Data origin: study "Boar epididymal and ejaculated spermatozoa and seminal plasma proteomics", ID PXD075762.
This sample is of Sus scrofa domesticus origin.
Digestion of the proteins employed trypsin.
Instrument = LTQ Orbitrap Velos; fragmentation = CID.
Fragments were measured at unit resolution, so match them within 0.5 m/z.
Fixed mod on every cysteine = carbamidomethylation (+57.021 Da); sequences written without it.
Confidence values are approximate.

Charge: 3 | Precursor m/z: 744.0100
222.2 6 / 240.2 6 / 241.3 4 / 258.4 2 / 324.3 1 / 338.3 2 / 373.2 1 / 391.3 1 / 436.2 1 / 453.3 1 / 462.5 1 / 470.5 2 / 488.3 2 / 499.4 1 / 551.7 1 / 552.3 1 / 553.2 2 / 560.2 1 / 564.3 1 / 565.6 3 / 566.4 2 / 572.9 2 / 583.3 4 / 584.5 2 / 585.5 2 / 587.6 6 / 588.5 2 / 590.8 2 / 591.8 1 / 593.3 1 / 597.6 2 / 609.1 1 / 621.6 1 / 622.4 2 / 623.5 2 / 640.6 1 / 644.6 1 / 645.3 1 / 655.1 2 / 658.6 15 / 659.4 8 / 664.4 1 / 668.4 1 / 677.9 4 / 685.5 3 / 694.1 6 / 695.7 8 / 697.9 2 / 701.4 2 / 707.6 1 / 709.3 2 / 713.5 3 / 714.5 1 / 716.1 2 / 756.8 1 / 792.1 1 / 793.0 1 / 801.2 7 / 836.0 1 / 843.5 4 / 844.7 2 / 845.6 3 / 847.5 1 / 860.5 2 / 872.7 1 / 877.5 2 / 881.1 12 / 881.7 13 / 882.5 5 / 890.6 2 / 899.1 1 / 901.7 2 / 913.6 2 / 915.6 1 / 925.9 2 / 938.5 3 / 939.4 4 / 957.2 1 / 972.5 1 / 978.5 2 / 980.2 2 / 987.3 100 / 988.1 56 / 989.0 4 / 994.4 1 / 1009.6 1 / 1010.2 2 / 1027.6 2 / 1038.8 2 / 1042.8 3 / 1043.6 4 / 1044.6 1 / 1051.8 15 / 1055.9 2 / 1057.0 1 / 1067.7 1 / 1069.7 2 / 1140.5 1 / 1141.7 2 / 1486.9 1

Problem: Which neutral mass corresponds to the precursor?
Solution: Taking the proton mass 1.00728 off the m/z and then multiplying by 3 gives 2229.008 Da.

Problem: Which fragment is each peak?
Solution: y4+ = 583.3, y6+ = 843.5, y10++ = 694.1, y12++ = 801.2, y13++ = 881.1, y14++ = 938.5, y15++ = 987.3, y15+++ = 658.6, y16++ = 1051.8, y16+++ = 701.4, b2-H2O+ = 240.2, y16-H2O+++ or y16-NH3+++ = 695.7

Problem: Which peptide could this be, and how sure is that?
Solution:
  KEPDCDVYRSHLFFCTR: confident

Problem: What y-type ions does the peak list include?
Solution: y4, y6, y10, y12, y13, y14, y15 and y16.

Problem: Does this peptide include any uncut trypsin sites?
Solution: 2 skipped, after K1 and R9.

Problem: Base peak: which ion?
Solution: The identity of the m/z 987.3 peak is y15++: the last 15 residues (PDCDVYRSHLFFCTR), charge 2+.

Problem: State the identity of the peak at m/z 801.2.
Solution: m/z 801.2 is assigned as y12++, that is, the last 12 residues (DVYRSHLFFCTR), charge 2+.